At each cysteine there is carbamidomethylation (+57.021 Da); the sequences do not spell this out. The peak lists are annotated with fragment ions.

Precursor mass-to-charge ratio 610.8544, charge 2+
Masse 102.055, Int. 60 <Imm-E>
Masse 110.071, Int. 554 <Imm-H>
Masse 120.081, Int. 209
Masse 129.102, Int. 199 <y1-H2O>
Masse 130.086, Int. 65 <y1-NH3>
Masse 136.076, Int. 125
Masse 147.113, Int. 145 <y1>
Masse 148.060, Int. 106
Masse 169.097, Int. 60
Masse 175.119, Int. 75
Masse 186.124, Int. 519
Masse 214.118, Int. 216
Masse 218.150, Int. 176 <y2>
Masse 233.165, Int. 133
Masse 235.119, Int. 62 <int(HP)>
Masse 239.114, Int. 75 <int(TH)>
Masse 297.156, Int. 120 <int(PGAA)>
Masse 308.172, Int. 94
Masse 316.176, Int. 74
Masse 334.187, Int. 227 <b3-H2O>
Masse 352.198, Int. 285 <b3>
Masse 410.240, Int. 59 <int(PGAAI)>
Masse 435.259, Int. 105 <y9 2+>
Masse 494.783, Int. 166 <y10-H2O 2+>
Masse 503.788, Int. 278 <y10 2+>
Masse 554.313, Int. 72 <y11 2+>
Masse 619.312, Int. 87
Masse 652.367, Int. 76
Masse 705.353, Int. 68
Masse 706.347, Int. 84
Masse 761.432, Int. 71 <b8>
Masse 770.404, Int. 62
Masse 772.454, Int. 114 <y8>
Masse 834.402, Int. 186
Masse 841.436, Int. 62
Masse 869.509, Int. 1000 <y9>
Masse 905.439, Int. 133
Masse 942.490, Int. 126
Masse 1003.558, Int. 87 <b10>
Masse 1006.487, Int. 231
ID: ITHPGAAILEAK, 99%
Modifications: none
Molecular formula: C55H93N15O16
Precursor mass error: +1.5 ppm
Matched intensity: 59%
Backbone bonds with an ion: 7 of 11
Probably co-isolated: NVTAGASPM[Oxidation]DIK [z=2] - b2 214.12, y5 619.31, y6 706.35, y8 834.40, y9 905.44, y10 1006.49

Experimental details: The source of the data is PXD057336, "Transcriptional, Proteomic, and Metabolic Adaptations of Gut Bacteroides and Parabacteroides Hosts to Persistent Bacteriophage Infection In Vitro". The digesting enzyme was trypsin. These are HCD spectra acquired on Orbitrap Exploris 480.